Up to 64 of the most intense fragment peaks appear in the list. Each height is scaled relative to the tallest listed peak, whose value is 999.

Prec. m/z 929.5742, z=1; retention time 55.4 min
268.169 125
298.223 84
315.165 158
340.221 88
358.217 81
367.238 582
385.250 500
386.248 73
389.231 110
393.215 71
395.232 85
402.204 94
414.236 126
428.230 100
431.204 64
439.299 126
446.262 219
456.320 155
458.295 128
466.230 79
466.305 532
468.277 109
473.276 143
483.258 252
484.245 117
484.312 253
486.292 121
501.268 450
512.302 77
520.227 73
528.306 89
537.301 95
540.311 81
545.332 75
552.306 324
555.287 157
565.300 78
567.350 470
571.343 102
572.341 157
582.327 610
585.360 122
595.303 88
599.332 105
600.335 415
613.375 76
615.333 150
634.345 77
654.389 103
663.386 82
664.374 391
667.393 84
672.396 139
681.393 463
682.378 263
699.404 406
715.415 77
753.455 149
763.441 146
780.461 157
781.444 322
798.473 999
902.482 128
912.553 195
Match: VVVSVTNVI - 0.99
Modifications: none | Theoretical neutral mass: 928.5593 Da | Mass error: +8.2 ppm | Intensity explained: 51% | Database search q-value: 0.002 | Source protein: Cytochrome P450 1A1 (CYP1A1, P04798) | Taxon: Homo sapiens | Observed mass: 928.567 Da
Fragment matches: 315.165 = int. VTN, 367.238 = b4-H2O, 385.250 = b4, 386.248 = b4 iso1, 402.204 = int. SVTN, 414.236 = int. VTNV, 446.262 = y4, 456.320 = a5, 466.305 = b5-H2O, 484.312 = b5, 528.306 = y5-NH3, 545.332 = y5, 567.350 = b6-H2O, 585.360 = b6, 615.333 = y6-NH3, 681.393 = b7-H2O, 682.378 = b7-NH3, 699.404 = b7, 780.461 = b8-H2O, 781.444 = b8-NH3, 798.473 = b8, 912.553 = prec-NH3

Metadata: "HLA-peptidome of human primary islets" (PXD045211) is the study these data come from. Sample species: Homo sapiens. Sample details: material: pancreatic islets; clinical group: non-diabetic donor; treatment: none (untreated); extract: HLA class I-bound peptides (W6/32 immunoprecipitation). The peptides were analyzed without enzymatic digestion. The mass spectrometer was timsTOF SCP.